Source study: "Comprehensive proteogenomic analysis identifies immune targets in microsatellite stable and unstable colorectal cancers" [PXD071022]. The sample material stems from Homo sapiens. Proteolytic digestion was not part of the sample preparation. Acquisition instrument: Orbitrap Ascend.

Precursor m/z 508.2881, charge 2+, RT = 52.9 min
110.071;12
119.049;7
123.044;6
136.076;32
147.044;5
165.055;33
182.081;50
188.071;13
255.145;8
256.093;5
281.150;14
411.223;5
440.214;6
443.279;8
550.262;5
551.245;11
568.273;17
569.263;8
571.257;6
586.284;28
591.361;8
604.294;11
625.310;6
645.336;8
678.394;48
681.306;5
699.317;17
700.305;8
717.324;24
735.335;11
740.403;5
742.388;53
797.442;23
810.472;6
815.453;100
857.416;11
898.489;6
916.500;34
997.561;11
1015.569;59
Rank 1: VTHSVRIGF (near certain, 98%)
Error: +0.6 ppm | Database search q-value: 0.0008 | From protein: Integrin beta-7 (ITGB7, P26010) | Protein positions: 185-193 | Precursor neutral mass: 1014.562 Da | Order taken from the database: V5-F9
Peak labels:
110.071;12 immonium H
119.049;7 unknown
123.044;6 unknown
136.076;32 unknown
147.044;5 unknown
165.055;33 unknown
182.081;50 unknown
188.071;13 unknown
255.145;8 unknown
256.093;5 unknown
281.150;14 unknown
411.223;5 unknown
440.214;6 unknown
443.279;8 unknown
550.262;5 unknown
551.245;11 unknown
568.273;17 unknown
569.263;8 unknown
571.257;6 unknown
586.284;28 unknown
591.361;8 y5
604.294;11 unknown
625.310;6 unknown
645.336;8 unknown
678.394;48 y6
681.306;5 unknown
699.317;17 unknown
700.305;8 unknown
717.324;24 unknown
735.335;11 unknown
740.403;5 unknown
742.388;53 unknown
797.442;23 y7-H2O
810.472;6 unknown
815.453;100 y7
857.416;11 unknown
898.489;6 y8-H2O
916.500;34 y8
997.561;11 unknown
1015.569;59 precursor